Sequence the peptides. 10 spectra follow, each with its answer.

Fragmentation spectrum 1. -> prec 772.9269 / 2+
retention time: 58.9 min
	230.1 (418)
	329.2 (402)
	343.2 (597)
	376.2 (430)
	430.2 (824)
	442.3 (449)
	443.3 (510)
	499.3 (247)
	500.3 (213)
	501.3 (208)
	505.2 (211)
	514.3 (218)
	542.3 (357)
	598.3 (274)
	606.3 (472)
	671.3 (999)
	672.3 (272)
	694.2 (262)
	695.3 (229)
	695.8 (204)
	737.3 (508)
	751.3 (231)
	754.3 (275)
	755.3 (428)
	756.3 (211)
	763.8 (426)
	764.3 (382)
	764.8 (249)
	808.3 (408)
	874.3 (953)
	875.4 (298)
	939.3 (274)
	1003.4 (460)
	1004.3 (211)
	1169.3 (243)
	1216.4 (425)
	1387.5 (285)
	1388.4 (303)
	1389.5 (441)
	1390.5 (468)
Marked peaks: 329.2 (b1); 376.2 (y1); 443.3 (b2); 505.2 (y2); 514.3 (a3); 542.3 (b3); 606.3 (y3); 671.3 (b4); 672.3 (b4 isotope); 737.3 (y4); 763.8 (p-H2O²⁺); 808.3 (b5); 874.3 (y5); 875.4 (y5 isotope); 939.3 (b6); 1003.4 (y6); 1004.3 (y6 isotope); 1169.3 (b8); 1216.4 (y8)
Candidates, best first:
1. (+229.16)-VNVEHMTEK(+229.16) | 99%

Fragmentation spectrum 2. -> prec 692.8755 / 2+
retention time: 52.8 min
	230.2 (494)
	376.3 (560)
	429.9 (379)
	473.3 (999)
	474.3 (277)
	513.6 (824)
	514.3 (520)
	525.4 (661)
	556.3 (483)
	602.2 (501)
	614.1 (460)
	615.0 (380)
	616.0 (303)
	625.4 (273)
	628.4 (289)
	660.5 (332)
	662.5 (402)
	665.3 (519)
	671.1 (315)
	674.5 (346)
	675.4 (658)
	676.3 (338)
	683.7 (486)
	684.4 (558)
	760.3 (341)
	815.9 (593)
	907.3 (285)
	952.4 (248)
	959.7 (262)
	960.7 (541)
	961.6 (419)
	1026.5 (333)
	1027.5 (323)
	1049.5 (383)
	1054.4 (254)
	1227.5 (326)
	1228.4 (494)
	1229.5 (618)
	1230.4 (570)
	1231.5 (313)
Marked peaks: 376.3 (y1); 625.4 (b3); 683.7 (p-H2O²⁺); 760.3 (y4); 907.3 (y5); 1054.4 (y6)
Candidates, best first:
1. (+229.16)-TFFSC(+57.02)HK(+229.16) | 98%

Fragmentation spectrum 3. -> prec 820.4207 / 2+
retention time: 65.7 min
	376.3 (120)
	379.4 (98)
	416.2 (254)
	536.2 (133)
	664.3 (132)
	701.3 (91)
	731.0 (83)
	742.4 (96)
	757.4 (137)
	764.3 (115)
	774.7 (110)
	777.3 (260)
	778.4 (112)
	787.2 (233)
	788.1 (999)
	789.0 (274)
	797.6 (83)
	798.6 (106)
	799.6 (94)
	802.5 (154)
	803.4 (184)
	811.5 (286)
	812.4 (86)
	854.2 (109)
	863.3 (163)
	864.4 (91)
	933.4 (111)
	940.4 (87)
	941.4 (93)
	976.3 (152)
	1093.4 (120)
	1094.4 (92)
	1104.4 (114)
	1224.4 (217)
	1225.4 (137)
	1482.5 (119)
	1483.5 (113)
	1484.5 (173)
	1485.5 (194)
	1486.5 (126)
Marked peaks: 376.3 (y1); 416.2 (b2); 536.2 (y2); 664.3 (y3); 764.3 (b5); 777.3 (y4); 778.4 (y4 isotope); 811.5 (p-H2O²⁺); 863.3 (b6); 864.4 (b6 isotope); 933.4 (y6); 976.3 (b7); 1093.4 (y7); 1094.4 (y7 isotope); 1104.4 (b8); 1224.4 (y8); 1225.4 (y8 isotope)
Candidates, best first:
1. (+229.16)-ADMC(+57.02)GVLQC(+57.02)K(+229.16) | 99%

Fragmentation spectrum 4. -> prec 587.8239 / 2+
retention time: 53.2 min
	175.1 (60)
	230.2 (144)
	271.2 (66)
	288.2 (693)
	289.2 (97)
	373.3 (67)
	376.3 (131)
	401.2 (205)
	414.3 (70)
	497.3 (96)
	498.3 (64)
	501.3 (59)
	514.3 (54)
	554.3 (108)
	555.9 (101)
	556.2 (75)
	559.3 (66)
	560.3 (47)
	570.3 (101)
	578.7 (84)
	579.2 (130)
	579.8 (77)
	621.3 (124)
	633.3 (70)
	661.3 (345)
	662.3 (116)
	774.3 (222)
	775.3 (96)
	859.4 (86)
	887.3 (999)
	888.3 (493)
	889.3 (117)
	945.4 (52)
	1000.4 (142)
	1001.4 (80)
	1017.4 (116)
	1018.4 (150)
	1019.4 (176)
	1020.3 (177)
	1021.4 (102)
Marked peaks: 175.1 (y1); 271.2 (y2-NH3); 288.2 (y2); 373.3 (a2); 401.2 (b2); 497.3 (y4-NH3); 514.3 (y4); 578.7 (p-H2O²⁺); 633.3 (a4); 661.3 (b4); 662.3 (b4 isotope); 774.3 (y6); 775.3 (y6 isotope); 859.4 (a6); 887.3 (b6); 1000.4 (b7); 1001.4 (b7 isotope)
Candidates, best first:
1. (+229.16)-GNPYPELR | 99%

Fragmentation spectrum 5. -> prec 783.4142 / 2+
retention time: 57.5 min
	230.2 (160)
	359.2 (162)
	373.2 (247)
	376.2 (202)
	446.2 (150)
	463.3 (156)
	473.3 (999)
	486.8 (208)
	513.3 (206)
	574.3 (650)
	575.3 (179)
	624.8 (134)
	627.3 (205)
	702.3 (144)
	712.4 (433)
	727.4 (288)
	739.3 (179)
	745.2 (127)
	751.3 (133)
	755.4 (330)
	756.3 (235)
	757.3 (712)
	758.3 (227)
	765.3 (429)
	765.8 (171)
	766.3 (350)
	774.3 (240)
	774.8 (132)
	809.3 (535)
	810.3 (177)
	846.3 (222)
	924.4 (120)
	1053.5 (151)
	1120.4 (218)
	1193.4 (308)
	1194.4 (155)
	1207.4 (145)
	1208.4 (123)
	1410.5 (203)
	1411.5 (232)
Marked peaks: 359.2 (b1); 376.2 (y1); 446.2 (b2); 463.3 (y2); 739.3 (b5-H2O); 757.3 (b5); 758.3 (b5 isotope); 774.3 (p-H2O²⁺); 809.3 (y5); 810.3 (y5 isotope); 924.4 (y6); 1120.4 (y8); 1207.4 (y9); 1208.4 (y9 isotope)
Candidates, best first:
1. (+229.16)-ESPVDC(+57.02)SVSK(+229.16) | 99%

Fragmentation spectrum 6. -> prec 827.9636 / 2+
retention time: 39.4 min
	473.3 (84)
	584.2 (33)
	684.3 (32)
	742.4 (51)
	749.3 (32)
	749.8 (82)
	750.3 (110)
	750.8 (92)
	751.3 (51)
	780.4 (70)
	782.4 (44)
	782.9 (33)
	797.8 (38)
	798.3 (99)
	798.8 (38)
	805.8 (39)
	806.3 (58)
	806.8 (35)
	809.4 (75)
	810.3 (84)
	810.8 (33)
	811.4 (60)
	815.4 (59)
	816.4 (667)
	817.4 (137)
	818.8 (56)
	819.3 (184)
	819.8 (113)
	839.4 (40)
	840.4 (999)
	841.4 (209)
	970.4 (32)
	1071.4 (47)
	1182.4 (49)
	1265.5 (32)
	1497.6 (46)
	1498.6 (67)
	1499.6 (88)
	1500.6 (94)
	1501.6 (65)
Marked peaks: 473.3 (y2); 584.2 (b3); 742.4 (y4); 782.4 (b5-NH3); 818.8 (p-H2O²⁺); 819.8 (p-NH3²⁺); 839.4 (y5-NH3); 970.4 (y6); 1071.4 (y7); 1182.4 (b8); 1265.5 (y9)
Candidates, best first:
1. (+229.16)-C(+57.02)GHTNNLRPK(+229.16) | 90%

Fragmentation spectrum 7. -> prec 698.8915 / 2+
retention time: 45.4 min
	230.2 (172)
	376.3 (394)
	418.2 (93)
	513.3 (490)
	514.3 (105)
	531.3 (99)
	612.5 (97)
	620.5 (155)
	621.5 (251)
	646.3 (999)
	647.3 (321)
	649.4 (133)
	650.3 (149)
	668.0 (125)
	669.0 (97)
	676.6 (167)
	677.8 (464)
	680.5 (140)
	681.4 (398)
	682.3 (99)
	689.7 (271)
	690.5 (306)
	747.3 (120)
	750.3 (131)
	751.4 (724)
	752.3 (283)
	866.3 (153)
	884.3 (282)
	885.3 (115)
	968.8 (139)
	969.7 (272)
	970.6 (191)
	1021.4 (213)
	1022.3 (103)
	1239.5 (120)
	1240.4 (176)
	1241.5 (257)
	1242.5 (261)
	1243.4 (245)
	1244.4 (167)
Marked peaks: 376.3 (y1); 418.2 (b2); 513.3 (y2); 514.3 (y2 isotope); 531.3 (b3); 646.3 (b4); 647.3 (b4 isotope); 650.3 (y3); 689.7 (p-H2O²⁺); 747.3 (b5); 751.4 (y4); 752.3 (y4 isotope); 866.3 (y5); 884.3 (b6); 885.3 (b6 isotope); 1021.4 (b7); 1022.3 (b7 isotope)
Candidates, best first:
1. (+229.16)-GMLDTHHK(+229.16) | 99%

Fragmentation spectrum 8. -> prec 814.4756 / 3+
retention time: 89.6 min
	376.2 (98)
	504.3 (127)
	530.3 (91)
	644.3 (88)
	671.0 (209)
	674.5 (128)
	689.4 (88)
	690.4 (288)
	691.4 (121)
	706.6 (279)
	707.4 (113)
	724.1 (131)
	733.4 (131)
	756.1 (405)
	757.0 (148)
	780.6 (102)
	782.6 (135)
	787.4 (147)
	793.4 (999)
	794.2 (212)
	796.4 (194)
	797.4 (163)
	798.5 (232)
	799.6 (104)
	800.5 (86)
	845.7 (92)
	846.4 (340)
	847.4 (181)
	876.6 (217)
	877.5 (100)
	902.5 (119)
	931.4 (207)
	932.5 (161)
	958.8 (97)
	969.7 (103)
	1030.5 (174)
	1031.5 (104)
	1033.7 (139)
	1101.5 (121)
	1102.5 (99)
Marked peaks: 376.2 (y1); 504.3 (y2); 644.3 (b4-H2O); 671.0 (b10²⁺); 690.4 (y3); 691.4 (y3 isotope); 706.6 (b11²⁺); 733.4 (b5); 756.1 (b12²⁺); 798.5 (y11²⁺); 846.4 (b6); 847.4 (b6 isotope); 876.6 (b14²⁺); 931.4 (y5); 969.7 (b15²⁺); 1030.5 (y6); 1031.5 (y6 isotope); 1033.7 (b16²⁺); 1101.5 (y7); 1102.5 (y7 isotope)
Candidates, best first:
1. (+229.16)-TLAFAIPM(+15.99)IHAVLQWQK(+229.16) | 99%

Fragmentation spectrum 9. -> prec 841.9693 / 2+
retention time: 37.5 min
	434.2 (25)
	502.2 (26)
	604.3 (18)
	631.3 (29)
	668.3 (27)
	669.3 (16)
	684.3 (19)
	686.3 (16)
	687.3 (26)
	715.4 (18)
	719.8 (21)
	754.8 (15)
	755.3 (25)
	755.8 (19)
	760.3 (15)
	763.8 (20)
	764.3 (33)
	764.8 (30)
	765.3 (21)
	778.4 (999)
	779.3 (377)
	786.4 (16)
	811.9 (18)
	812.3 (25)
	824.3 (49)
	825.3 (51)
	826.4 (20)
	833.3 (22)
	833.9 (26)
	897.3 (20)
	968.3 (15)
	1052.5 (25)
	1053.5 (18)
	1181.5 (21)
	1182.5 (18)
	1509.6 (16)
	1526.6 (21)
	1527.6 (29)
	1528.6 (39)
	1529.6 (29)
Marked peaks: 502.2 (y5); 631.3 (y6); 687.3 (a2); 715.4 (b2); 1052.5 (b5); 1053.5 (b5 isotope); 1181.5 (b6); 1182.5 (b6 isotope)
Candidates, best first:
1. (+229.16)-QK(+229.16)AHEEANAAR | 90%

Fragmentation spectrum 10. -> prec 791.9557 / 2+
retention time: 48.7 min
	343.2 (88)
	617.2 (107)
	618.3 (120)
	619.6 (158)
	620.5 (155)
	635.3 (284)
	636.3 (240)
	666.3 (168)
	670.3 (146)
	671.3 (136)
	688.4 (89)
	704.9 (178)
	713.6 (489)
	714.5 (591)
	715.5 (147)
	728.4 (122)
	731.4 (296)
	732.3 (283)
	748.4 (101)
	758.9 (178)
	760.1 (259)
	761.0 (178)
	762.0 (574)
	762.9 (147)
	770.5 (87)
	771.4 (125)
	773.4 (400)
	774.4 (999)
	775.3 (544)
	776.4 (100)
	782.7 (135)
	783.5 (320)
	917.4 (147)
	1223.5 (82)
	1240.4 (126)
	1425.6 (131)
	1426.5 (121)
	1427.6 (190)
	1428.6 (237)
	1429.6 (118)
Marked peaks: 343.2 (b1); 666.3 (b4); 704.9 (b8²⁺); 771.4 (y4-NH3); 917.4 (y5)
Candidates, best first:
1. (+229.16)-LGHEEQQK(+229.16)R | 90%

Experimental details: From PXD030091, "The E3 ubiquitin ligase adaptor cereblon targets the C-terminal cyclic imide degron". Species in the dataset: Homo sapiens and Bos taurus. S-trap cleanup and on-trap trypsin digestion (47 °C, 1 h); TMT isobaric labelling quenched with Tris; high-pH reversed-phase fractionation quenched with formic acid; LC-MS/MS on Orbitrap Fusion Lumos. Conditions of this sample: strain: MM.1S; material: cells. The proteins underwent trypsin digestion. Tandem mass spectra were obtained on Orbitrap Fusion Lumos by means of CID fragmentation. Fragments were measured at unit resolution, so match them within 0.5 m/z.